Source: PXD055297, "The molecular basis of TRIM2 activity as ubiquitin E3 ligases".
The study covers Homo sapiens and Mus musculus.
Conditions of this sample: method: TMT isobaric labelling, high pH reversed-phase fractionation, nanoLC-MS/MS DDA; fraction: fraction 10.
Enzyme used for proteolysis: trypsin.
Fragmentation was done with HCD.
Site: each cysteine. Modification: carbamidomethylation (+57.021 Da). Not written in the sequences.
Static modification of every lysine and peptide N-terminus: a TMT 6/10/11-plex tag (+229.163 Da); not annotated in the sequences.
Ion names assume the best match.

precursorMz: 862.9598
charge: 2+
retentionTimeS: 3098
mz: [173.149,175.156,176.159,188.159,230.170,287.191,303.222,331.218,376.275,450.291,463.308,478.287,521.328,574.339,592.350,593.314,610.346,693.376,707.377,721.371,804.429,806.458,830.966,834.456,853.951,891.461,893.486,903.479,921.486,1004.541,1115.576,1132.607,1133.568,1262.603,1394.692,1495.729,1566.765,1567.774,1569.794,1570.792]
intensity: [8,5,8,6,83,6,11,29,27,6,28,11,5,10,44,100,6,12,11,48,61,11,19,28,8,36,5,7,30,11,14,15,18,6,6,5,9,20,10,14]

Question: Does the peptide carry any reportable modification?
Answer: Modifications to report: none.

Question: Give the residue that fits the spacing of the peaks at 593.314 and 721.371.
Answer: The match is glutamine (Q): gap 128.057, residue mass 128.059.

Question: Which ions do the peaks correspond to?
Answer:
230.170	whole tag
303.222	a1
331.218	b1
376.275	y1
450.291	a2
463.308	y2
478.287	b2
574.339	y3-H2O
592.350	y3
593.314	b3
693.376	a4
707.377	y4
721.371	b4
804.429	y5
806.458	a5
834.456	b5
853.951	precursor-H2O++
891.461	y6
893.486	a6
903.479	b6-H2O
921.486	b6
1004.541	y7
1132.607	y8
1133.568	b8
1262.603	b9
1394.692	y10

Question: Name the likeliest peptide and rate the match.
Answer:
- TFDQLSPDESK [0.99]

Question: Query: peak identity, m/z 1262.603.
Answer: The peak at m/z 1262.603 is the ion b9, which here means the first 9 residues (TFDQLSPDE), charge 1+.

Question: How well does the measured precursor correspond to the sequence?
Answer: Since the calculated m/z is 862.9590, the error works out to +0.9 ppm.

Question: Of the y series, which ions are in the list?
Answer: y1, y2, y3, y4, y5, y6, y7, y8 and y10.